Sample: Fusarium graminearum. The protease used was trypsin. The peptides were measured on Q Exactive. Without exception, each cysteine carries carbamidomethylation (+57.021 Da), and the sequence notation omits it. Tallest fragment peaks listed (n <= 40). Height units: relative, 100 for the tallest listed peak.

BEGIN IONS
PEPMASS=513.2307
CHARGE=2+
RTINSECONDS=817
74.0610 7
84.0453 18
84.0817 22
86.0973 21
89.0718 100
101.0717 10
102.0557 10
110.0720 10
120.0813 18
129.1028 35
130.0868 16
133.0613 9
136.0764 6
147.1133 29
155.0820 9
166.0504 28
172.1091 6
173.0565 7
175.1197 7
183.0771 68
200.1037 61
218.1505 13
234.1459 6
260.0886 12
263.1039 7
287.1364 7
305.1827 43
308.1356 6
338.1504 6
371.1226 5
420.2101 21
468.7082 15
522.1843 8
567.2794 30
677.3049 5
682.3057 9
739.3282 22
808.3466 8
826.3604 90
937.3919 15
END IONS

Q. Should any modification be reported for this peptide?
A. None.

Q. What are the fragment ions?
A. 84.0453 imm. Q-NH3 | 84.0817 imm. K-NH3 | 101.0717 imm. Q | 120.0813 imm. F | 129.1028 y1-H2O+ | 130.0868 y1-NH3+ | 147.1133 y1+ | 172.1091 a2+ | 173.0565 int(GD) | 183.0771 b2-NH3+ | 200.1037 b2+ | 218.1505 y2+ | 260.0886 int(SGD) | 263.1039 int(DF) | 287.1364 b3+ | 305.1827 y3+ | 420.2101 y4+ | 468.7082 y9-H2O++ | 567.2794 y5+ | 682.3057 y6+ | 739.3282 y7+ | 808.3466 y8-H2O+ | 826.3604 y8+ | 937.3919 y9-NH3+

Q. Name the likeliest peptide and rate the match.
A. AQSGDFDSAK
Match confidence: 0.99